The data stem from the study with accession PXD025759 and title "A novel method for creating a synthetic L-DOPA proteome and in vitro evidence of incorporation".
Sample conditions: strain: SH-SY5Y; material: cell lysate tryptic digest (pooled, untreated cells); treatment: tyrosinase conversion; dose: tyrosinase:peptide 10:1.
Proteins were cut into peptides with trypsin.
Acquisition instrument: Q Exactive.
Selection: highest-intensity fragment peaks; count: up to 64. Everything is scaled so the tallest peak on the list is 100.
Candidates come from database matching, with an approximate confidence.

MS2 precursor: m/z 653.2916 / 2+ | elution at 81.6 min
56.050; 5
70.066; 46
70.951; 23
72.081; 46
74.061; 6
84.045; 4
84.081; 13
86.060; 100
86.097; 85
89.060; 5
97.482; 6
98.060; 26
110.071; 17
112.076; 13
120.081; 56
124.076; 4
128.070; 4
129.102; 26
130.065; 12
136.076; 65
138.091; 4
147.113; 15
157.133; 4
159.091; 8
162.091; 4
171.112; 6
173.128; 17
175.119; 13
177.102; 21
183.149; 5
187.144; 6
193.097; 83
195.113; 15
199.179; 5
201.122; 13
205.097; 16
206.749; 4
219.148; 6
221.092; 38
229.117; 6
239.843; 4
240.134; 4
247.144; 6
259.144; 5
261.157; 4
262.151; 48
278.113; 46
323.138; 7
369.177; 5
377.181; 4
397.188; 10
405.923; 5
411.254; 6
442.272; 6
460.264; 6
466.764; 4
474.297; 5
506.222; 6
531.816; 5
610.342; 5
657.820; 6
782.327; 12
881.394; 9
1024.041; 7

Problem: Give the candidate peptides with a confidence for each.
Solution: GYGFVEFEDSR [high]

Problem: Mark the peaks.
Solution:
72.081 → imm(V)
84.045 → imm(E-H2O)
120.081 → imm(F)
136.076 → imm(Y)
175.119 → y1
193.097 → a2
221.092 → b2
262.151 → y2
278.113 → b3
377.181 → y3
506.222 → y4
782.327 → y6
881.394 → y7

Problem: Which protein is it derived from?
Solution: Serine/arginine-rich splicing factor 6 (SRSF6, Q13247), residues 36 to 46.

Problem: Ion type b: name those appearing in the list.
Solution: b2 and b3.

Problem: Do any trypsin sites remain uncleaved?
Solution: Zero missed sites.